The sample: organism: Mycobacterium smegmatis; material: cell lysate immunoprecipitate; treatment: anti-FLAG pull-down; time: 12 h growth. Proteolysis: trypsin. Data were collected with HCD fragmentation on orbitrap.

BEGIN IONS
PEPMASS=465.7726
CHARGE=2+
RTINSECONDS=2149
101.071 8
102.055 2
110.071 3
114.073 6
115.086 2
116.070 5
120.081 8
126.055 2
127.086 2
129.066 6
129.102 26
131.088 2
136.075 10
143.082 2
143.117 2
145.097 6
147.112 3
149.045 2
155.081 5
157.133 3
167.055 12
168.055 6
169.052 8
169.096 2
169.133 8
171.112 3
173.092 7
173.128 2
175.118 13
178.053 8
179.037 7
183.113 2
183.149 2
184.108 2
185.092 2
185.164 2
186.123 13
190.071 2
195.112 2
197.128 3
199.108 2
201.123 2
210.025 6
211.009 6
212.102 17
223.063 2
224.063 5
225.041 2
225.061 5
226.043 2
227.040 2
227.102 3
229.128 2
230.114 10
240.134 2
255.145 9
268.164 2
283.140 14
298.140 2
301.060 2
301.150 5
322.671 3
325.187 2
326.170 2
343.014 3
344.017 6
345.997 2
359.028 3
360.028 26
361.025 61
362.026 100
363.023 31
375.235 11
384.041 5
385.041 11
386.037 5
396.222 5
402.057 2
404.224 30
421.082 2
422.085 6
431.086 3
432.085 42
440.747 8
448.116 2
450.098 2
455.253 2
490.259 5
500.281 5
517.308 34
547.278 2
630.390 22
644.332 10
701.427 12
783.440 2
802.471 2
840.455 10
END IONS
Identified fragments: y1 at 175.118, y4 at 404.224, y5 at 517.308, y6 at 630.390, y7 at 701.427, y8 at 802.471, b2 at 129.066, b3 at 230.114, b4 at 301.150, y2-NH3 at 229.128, y5-NH3 at 500.281, b3-H2O at 212.102, b4-H2O at 283.140, b5-H2O at 396.222, a2 at 101.071
First choice: GATALLGTAR, probability 99%
Modifications: none; Elemental formula: C39H71N13O13; Monoisotopic mass: 929.5294 Da; Error: +1.3 ppm; Cleavages seen: 6 of 9; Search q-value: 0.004; Observed mass: 929.531 Da